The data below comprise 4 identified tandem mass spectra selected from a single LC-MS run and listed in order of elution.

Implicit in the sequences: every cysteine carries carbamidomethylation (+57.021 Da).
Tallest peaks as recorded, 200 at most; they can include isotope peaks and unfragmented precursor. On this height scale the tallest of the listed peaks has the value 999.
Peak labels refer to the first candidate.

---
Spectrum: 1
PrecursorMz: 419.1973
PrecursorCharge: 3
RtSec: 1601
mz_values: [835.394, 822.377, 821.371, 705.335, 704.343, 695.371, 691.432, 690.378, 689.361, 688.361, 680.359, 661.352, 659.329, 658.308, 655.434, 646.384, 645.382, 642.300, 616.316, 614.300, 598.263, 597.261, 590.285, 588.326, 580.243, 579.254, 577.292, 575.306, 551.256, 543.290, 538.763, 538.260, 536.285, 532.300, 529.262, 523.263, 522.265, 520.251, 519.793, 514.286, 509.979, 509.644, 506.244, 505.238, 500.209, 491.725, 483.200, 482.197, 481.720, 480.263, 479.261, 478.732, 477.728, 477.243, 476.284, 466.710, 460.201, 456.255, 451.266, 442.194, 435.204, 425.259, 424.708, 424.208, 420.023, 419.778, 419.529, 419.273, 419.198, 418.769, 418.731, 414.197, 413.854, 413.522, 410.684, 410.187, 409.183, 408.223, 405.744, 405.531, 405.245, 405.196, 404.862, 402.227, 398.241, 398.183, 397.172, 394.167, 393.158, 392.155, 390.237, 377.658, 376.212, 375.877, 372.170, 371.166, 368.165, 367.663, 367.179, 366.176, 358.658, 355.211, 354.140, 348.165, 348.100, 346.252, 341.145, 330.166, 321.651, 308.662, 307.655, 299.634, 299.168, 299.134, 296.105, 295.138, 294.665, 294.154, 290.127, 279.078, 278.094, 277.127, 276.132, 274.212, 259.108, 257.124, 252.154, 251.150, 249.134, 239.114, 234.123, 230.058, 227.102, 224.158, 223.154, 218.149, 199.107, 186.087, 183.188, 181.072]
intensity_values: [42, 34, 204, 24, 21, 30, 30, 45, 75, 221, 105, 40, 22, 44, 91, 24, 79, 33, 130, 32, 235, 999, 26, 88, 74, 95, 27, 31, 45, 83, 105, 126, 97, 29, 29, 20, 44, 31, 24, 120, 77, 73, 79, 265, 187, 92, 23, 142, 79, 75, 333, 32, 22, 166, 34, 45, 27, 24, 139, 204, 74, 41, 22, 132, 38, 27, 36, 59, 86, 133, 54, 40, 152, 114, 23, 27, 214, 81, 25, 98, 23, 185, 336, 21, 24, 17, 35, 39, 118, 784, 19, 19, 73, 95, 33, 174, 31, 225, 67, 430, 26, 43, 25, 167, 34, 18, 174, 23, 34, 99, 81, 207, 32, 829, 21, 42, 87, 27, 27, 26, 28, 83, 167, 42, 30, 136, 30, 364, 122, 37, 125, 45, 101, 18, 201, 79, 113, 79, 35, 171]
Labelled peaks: 257.124 [y2+ +TH] | 371.166 [y3+ +N] | 186.087 [y3++] | 500.209 [y4+ +E] | 597.261 [y5+ +P] | 299.134 [y5++] | 367.663 [y6++ +H] | 424.208 [y7++ +I] | 481.720 [y8++ +D] | 538.260 [y9++ +I] | 181.072 [b1+ +[Carbamyl]-H] | 294.154 [b2+ +I] | 409.183 [b3+ +D] | 522.265 [b4+ +I] | 659.329 [b5+ +H] | 330.166 [b5++] | 239.114 [y2-H2O+] | 354.140 [y3-NH3+] | 482.197 [y4-H2O+] | 579.254 [y5-H2O+] | 290.127 [y5-H2O++] | 358.658 [y6-H2O++] | 491.725 [b8-NH3++] | 413.522 [precursor-NH3+++] | 419.198 [precursor+++] | 341.145 [internal-PEN] | 366.176 [internal-DIH] | 442.194 [internal-PENT] | 477.243 [internal-IHPE] | 479.261 [internal-IDIH] | 299.634 [y5++ 13C] | 367.179 [internal-DIH 13C] | 368.165 [y6++ 13C] | 372.170 [y3+ 13C] | 410.187 [b3+ 13C] | 413.854 [precursor-NH3+++ 13C] | 419.529 [precursor+++ 13C] | 424.708 [y7++ 13C] | 480.263 [internal-IDIH 13C] | 483.200 [y4-H2O+ 13C] | 538.763 [y9++ 13C] | 598.263 [y5+ 13C]
Proposed peptides:
#1 [Carbamyl]-HIDIHPENTH [99%]
Bonds covered: 8 of 9

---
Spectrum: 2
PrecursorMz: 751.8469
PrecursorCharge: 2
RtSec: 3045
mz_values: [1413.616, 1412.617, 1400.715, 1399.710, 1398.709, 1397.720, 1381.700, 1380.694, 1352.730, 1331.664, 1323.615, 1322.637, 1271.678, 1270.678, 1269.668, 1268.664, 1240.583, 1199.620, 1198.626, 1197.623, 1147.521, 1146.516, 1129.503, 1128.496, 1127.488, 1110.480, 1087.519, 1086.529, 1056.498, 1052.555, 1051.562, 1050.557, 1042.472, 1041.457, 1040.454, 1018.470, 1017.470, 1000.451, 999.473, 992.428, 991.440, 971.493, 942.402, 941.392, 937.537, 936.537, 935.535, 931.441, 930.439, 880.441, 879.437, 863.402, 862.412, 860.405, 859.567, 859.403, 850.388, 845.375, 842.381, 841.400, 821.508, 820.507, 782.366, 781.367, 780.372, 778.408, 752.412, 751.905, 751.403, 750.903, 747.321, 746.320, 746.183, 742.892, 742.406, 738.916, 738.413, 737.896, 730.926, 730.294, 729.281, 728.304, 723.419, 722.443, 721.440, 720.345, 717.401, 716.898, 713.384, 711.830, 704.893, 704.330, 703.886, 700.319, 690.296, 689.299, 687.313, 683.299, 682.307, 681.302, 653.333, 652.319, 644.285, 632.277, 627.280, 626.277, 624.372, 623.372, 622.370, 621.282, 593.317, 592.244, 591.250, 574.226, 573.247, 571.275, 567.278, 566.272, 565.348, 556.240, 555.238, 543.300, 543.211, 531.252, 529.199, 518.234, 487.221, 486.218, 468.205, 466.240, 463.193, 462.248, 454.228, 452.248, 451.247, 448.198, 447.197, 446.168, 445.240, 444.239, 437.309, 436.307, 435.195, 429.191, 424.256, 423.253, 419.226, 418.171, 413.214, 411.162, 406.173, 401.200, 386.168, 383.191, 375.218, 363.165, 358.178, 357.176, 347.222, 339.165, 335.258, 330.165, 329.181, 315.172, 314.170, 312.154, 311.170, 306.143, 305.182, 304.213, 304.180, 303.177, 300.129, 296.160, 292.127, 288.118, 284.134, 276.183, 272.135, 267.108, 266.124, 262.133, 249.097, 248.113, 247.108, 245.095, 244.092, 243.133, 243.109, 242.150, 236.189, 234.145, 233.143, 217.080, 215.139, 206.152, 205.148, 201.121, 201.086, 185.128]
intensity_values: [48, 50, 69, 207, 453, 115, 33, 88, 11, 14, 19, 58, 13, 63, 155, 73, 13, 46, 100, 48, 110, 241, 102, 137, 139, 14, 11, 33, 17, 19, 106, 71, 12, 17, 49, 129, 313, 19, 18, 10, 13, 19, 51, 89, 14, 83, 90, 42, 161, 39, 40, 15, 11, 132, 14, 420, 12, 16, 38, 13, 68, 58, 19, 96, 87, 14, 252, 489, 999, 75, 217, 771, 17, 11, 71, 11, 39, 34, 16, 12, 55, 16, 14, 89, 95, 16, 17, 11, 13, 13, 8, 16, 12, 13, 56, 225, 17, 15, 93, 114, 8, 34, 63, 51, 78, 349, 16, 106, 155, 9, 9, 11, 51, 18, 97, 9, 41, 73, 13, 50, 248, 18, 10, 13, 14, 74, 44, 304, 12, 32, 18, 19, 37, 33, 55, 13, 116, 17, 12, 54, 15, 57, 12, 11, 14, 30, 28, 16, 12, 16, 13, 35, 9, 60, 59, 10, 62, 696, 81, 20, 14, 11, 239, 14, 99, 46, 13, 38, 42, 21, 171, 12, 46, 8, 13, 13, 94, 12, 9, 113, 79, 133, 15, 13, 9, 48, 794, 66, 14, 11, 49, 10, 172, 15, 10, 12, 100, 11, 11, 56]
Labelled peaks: 284.134 [y2+ +QH] | 447.197 [y3+ +Y] | 518.234 [y4+ +A] | 632.277 [y5+ +N] | 689.299 [y6+ +G] | 746.320 [y7+ +G] | 859.403 [y8+ +I] | 930.439 [y9+ +A] | 1017.470 [y10+ +S] | 1146.516 [y11+ +E] | 244.092 [b2+ +[Carbamyl]-EA] | 357.176 [b3+ +I] | 486.218 [b4+ +E] | 573.247 [b5+ +S] | 644.285 [b6+ +A] | 1056.498 [b11+] | 266.124 [y2-H2O+] | 267.108 [y2-NH3+] | 842.381 [y8-NH3+] | 1000.451 [y10-NH3+] | 339.165 [b3-H2O+] | 468.205 [b4-H2O+] | 555.238 [b5-H2O+] | 626.277 [b6-H2O+] | 329.181 [a3+] | 185.128 [internal-AI] | 215.139 [internal-IE-CO] | 217.080 [internal-ES] | 242.150 [internal-AIG] | 243.109 [internal-GNA] | 243.133 [internal-IE] | 288.118 [internal-ESA] | 292.127 [internal-YQ] | 296.160 [internal-AIE-H2O] | 300.129 [internal-GGNA] | 312.154 [internal-IES-H2O] | 314.170 [internal-AIE] | 330.165 [internal-IES] | 363.165 [internal-AYQ] | 401.200 [internal-AIES] | 406.173 [internal-GNAY] | 245.095 [b2+ 13C] | 315.172 [internal-AIE 13C] | 358.178 [b3+ 13C] | 448.198 [y3+ 13C] | 487.221 [b4+ 13C] | 556.240 [b5-H2O+ 13C] | 627.280 [b6-H2O+ 13C] | 690.296 [y6+ 13C] | 747.321 [y7+ 13C] | 860.405 [y8+ 13C] | 931.441 [y9+ 13C] | 1018.470 [y10+ 13C] | 1147.521 [y11+ 13C]
Proposed peptides:
#1 [Carbamyl]-EAIESAIGGNAYQH [99%]
Bonds covered: 11 of 13

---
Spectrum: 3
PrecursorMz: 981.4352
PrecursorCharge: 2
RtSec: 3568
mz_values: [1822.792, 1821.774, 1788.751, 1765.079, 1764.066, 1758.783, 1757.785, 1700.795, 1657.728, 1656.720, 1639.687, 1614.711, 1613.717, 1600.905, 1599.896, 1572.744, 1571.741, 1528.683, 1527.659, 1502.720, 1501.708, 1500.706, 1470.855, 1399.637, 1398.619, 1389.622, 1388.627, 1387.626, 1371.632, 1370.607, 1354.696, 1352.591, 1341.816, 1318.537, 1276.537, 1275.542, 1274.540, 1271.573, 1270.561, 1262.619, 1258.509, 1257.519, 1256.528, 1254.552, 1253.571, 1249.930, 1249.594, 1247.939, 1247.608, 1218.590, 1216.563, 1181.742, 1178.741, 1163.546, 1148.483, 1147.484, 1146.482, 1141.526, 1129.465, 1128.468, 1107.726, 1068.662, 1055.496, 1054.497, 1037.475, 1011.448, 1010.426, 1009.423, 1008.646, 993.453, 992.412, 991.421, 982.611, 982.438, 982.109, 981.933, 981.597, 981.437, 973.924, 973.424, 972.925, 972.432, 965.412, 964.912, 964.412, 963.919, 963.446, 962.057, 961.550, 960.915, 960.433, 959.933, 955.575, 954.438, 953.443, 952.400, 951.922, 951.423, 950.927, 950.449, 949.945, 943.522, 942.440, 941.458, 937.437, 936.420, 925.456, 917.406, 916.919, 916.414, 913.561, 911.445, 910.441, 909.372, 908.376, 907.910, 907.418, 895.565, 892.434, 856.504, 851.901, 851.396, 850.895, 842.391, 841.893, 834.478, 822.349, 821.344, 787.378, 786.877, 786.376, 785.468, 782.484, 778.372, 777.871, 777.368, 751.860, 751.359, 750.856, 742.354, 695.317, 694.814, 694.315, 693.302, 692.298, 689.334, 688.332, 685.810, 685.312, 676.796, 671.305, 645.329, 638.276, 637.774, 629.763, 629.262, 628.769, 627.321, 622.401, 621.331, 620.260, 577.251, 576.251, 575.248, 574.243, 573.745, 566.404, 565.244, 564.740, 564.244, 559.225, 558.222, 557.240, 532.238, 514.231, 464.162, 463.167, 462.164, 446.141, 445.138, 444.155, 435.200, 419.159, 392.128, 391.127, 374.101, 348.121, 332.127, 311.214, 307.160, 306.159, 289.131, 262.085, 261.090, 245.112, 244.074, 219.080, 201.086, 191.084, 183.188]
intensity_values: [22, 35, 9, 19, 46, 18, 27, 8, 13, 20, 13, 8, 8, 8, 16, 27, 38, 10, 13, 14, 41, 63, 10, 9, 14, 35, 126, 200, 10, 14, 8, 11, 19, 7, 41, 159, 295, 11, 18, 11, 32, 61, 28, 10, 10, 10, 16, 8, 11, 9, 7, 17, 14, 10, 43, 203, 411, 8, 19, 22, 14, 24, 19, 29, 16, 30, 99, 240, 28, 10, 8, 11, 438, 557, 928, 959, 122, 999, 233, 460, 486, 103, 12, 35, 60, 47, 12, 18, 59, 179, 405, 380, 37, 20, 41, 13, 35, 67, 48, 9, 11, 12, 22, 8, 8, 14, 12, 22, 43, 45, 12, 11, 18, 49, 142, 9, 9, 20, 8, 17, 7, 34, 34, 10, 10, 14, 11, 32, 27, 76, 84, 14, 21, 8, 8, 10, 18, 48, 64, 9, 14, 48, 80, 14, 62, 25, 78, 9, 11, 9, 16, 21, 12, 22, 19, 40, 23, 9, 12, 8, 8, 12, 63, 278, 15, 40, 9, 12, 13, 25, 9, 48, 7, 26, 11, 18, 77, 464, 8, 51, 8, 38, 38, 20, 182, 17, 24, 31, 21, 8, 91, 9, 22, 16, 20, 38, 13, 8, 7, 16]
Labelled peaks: 306.159 [y2+ +MR] | 435.200 [y3+ +E] | 564.244 [y4+ +E] | 692.298 [y5+ +Q] | 821.344 [y6+ +E] | 908.376 [y7+ +S] | 1009.423 [y8+ +T] | 1146.482 [y9+ +H] | 573.745 [y9++] | 1274.540 [y10+ +Q] | 637.774 [y10++] | 1387.626 [y11+ +L] | 694.315 [y11++] | 1500.706 [y12+ +L] | 750.856 [y12++] | 1571.741 [y13+ +A] | 786.376 [y13++] | 1700.795 [y14+ +E] | 850.895 [y14++] | 916.414 [y15++ +M] | 262.085 [b2+ +[Carbamyl]-SM] | 391.127 [b3+ +E] | 462.164 [b4+ +A] | 575.248 [b5+ +L] | 688.332 [b6+ +L] | 953.443 [b8+ +QH] | 1054.497 [b9+ +T] | 1141.526 [b10+ +S] | 1270.561 [b11+ +E] | 1398.619 [b12+ +Q] | 1527.659 [b13+ +E] | 1656.720 [b14+ +E] | 289.131 [y2-NH3+] | 991.421 [y8-H2O+] | 1128.468 [y9-H2O+] | 1256.528 [y10-H2O+] | 1257.519 [y10-NH3+] | 628.769 [y10-H2O++] | 629.262 [y10-NH3++] | 1370.607 [y11-NH3+] | 685.312 [y11-H2O++] | 777.368 [y13-H2O++] | 841.893 [y14-H2O++] | 907.418 [y15-H2O++] | 244.074 [b2-H2O+] | 444.155 [b4-H2O+] | 557.240 [b5-H2O+] | 936.420 [b8-NH3+] | 1037.475 [b9-NH3+] | 1639.687 [b14-NH3+] | 925.456 [a8+] | 972.432 [precursor-H2O++] | 972.925 [precursor-NH3++] | 981.437 [precursor++] | 201.086 [internal-EA] | 261.090 [internal-ME] | 332.127 [internal-MEA] | 307.160 [y2+ 13C] | 392.128 [b3+ 13C] | 463.167 [b4+ 13C] | 565.244 [y4+ 13C] | 574.243 [y9++ 13C] | 576.251 [b5+ 13C] | 577.251 [b5+ 13C2] | 629.763 [y10-NH3++ 13C] | 638.276 [y10++ 13C] | 685.810 [y11-H2O++ 13C] | 689.334 [b6+ 13C] | 693.302 [y5+ 13C] | 694.814 [y11++ 13C] | 695.317 [y11++ 13C2] | 751.359 [y12++ 13C] | 751.860 [y12++ 13C2] | 777.871 [y13-H2O++ 13C] | 778.372 [y13-H2O++ 13C2] | 786.877 [y13++ 13C] | 787.378 [y13++ 13C2] | 822.349 [y6+ 13C] | 842.391 [y14-H2O++ 13C] | 851.396 [y14++ 13C] | 851.901 [y14++ 13C2] | 909.372 [y7+ 13C] | 916.919 [y15++ 13C] | 954.438 [b8+ 13C] | 973.424 [precursor-NH3++ 13C] | 973.924 [precursor-NH3++ 13C2] | 981.933 [precursor++ 13C] | 982.438 [precursor++ 13C2] | 1010.426 [y8+ 13C] | 1055.496 [b9+ 13C] | 1129.465 [y9-H2O+ 13C] | 1147.484 [y9+ 13C] | 1148.483 [y9+ 13C2] | 1271.573 [b11+ 13C] | 1275.542 [y10+ 13C] | 1276.537 [y10+ 13C2] | 1388.627 [y11+ 13C] | 1389.622 [y11+ 13C2] | 1501.708 [y12+ 13C] | 1502.720 [y12+ 13C2] | 1572.744 [y13+ 13C] | 1657.728 [b14+ 13C]
Proposed peptides:
#1 [Carbamyl]-SMEALLQHTSEQEEMR [99%]
Bonds covered: 14 of 15

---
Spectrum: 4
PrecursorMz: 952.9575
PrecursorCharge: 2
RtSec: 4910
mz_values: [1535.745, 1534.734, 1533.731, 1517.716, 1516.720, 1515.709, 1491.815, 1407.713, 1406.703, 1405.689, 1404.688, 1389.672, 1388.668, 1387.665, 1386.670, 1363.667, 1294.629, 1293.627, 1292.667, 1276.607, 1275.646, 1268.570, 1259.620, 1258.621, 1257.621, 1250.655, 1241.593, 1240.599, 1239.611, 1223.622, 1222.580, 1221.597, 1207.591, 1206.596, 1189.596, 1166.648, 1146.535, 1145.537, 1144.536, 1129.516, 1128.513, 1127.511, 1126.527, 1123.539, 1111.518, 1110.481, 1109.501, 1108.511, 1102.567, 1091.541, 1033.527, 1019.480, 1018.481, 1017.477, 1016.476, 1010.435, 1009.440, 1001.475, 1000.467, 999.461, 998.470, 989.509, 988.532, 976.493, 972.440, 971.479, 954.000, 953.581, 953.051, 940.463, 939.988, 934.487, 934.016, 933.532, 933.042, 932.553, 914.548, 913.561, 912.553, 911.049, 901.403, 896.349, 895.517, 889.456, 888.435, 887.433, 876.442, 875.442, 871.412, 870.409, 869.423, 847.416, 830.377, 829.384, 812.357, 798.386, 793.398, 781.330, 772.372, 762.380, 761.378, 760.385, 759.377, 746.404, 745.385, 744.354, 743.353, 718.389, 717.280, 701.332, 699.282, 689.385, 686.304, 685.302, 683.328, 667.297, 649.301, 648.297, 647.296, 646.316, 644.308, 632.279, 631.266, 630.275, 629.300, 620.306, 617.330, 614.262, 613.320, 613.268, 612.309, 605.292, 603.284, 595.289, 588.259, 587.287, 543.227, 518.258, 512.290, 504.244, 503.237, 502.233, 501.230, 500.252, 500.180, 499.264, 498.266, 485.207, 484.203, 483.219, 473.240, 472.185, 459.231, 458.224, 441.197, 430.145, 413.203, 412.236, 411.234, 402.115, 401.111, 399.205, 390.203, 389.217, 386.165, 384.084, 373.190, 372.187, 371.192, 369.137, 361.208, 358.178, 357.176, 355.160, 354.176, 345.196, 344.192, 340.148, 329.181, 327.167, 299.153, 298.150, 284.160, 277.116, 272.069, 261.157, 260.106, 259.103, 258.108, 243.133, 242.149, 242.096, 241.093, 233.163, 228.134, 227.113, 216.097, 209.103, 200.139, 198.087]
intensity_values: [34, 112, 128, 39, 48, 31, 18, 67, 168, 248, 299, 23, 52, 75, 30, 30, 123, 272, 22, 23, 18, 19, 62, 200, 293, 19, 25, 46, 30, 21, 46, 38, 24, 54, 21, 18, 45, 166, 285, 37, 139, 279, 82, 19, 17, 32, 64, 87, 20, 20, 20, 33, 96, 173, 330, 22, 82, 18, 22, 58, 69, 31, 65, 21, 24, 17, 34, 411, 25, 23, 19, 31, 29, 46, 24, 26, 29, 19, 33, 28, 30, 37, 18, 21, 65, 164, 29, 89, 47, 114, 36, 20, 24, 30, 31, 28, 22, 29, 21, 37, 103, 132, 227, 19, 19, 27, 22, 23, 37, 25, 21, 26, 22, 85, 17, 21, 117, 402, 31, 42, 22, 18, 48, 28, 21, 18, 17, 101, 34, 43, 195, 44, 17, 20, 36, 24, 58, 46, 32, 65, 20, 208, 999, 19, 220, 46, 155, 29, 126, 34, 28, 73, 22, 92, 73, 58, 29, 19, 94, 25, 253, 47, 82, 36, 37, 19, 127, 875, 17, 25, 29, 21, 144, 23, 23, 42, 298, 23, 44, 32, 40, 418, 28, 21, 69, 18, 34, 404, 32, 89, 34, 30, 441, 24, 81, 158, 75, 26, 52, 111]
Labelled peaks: 227.113 [y2+ +AH] | 298.150 [y3+ +A] | 411.234 [y4+ +I] | 498.266 [y5+ +S] | 612.309 [y6+ +N] | 759.377 [y7+ +F] | 887.433 [y8+ +Q] | 1016.476 [y9+ +E] | 1144.536 [y10+ +Q] | 1257.621 [y11+ +L] | 1404.688 [y12+ +F] | 1533.731 [y13+ +E] | 259.103 [b2+ +[Carbamyl]-TN] | 372.187 [b3+ +L] | 501.230 [b4+ +E] | 648.297 [b5+ +F] | 761.378 [b6+ +L] | 209.103 [y2-H2O+] | 869.423 [y8-H2O+] | 870.409 [y8-NH3+] | 998.470 [y9-H2O+] | 1126.527 [y10-H2O+] | 1127.511 [y10-NH3+] | 1239.611 [y11-H2O+] | 1240.599 [y11-NH3+] | 620.306 [y11-H2O++] | 1386.670 [y12-H2O+] | 1387.665 [y12-NH3+] | 1515.709 [y13-H2O+] | 241.093 [b2-H2O+] | 354.176 [b3-H2O+] | 355.160 [b3-NH3+] | 483.219 [b4-H2O+] | 484.203 [b4-NH3+] | 631.266 [b5-NH3+] | 744.354 [b6-NH3+] | 344.192 [a3+] | 200.139 [internal-NL-CO] | 228.134 [internal-NL] | 233.163 [internal-FL-CO] | 242.149 [internal-LQ] | 243.133 [internal-LE] | 258.108 [internal-QE] | 261.157 [internal-FL] | 277.116 [internal-EF] | 357.176 [internal-NLE] | 371.192 [internal-LQE] | 386.165 [internal-QEQ] | 389.217 [internal-FLQ] | 390.203 [internal-LEF] | 504.244 [internal-NLEF] | 518.258 [internal-EFLQ] | 242.096 [b2-H2O+ 13C] | 260.106 [b2+ 13C] | 299.153 [y3+ 13C] | 345.196 [a3+ 13C] | 358.178 [internal-NLE 13C] | 373.190 [b3+ 13C] | 412.236 [y4+ 13C] | 485.207 [b4-NH3+ 13C] | 502.233 [b4+ 13C] | 503.237 [b4+ 13C2] | 649.301 [b5+ 13C] | 760.385 [y7+ 13C] | 762.380 [b6+ 13C] | 871.412 [y8-NH3+ 13C] | 888.435 [y8+ 13C] | 1017.477 [y9+ 13C] | 1018.481 [y9+ 13C2] | 1019.480 [y9+ 13C3] | 1128.513 [y10-NH3+ 13C] | 1129.516 [y10-NH3+ 13C2] | 1145.537 [y10+ 13C] | 1146.535 [y10+ 13C2] | 1241.593 [y11-NH3+ 13C] | 1258.621 [y11+ 13C] | 1259.620 [y11+ 13C2] | 1388.668 [y12-NH3+ 13C] | 1389.672 [y12-NH3+ 13C2] | 1405.689 [y12+ 13C] | 1406.703 [y12+ 13C2] | 1407.713 [y12+ 13C3] | 1516.720 [y13-H2O+ 13C] | 1517.716 [y13-H2O+ 13C2] | 1534.734 [y13+ 13C] | 1535.745 [y13+ 13C2]
Proposed peptides:
#1 [Carbamyl]-TNLEFLQEQFNSIAAH [99%]
Bonds covered: 13 of 15

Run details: The sample was obtained from Homo sapiens. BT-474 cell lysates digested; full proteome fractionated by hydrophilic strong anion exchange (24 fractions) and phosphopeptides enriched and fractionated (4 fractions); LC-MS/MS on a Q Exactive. The sample: strain: BT-474; material: cultured breast cancer cells; extract: full proteome, hydrophilic strong anion exchange fractionation; fraction: 17. Tandem mass spectra were obtained by HCD.